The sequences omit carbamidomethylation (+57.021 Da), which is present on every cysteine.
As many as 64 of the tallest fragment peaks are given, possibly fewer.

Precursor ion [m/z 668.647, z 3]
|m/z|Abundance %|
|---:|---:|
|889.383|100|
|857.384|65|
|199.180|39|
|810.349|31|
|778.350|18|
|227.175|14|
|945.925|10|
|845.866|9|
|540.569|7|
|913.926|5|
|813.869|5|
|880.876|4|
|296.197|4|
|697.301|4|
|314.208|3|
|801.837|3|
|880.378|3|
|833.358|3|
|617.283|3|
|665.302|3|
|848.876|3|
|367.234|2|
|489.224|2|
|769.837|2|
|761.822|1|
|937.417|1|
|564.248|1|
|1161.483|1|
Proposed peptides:
#1 IISAPEM(ox)RQESEQGPCR, probability 99%
Modifications: oxidation on M7; Calculated mass: 2002.9201 Da; Protein match: Insulin-like growth factor-binding protein 5 (IGFBP5, P24593); Species: Homo sapiens; Precursor neutral mass: 2002.919 Da; Order not fixed by the main ion series: M7-E10, S11-E12, G14-R17
Fragment matches:
489.224	y4
617.283	y5
833.358	y7
697.301	y11^2
761.822	y12^2
810.349	y13^2
845.866	y14^2
564.248	y14^3
889.383	y15^2
945.925	y16^2
227.175	b2
314.208	b3
665.302	y11-CH4SO^2
801.837	y13-NH3^2
813.869	y14-CH4SO^2
857.384	y15-CH4SO^2
880.378	y15-H2O^2
880.876	y15-NH3^2
913.926	y16-CH4SO^2
937.417	y16-NH3^2
296.197	b3-H2O
367.234	b4-H2O
778.350	b14-NH3^2
199.180	a2

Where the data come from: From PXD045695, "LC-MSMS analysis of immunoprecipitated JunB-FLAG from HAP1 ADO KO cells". The sample comes from Homo sapiens. Flag-Trap immunoprecipitation of JUNB-FLAG, on-bead reduction (DTT), alkylation (chloroacetamide), overnight Arg-C digestion, C18 desalting; nanoLC (Ultimate 3000, EASY-spray) coupled to Orbitrap Eclipse, label-free DDA. Sample conditions: strain: HAP1; material: cells; genotype: ADO knockout, transfected with JUNB-FLAG plasmid; health: chronic myelogenous leukemia derived cell line; treatment: non-targeting control siRNA; dose: 25 nM siRNA; medium: IMDM; extract: JUNB-FLAG immunoprecipitation (Flag-Trap), Arg-C digest. These are HCD spectra acquired on Orbitrap Eclipse.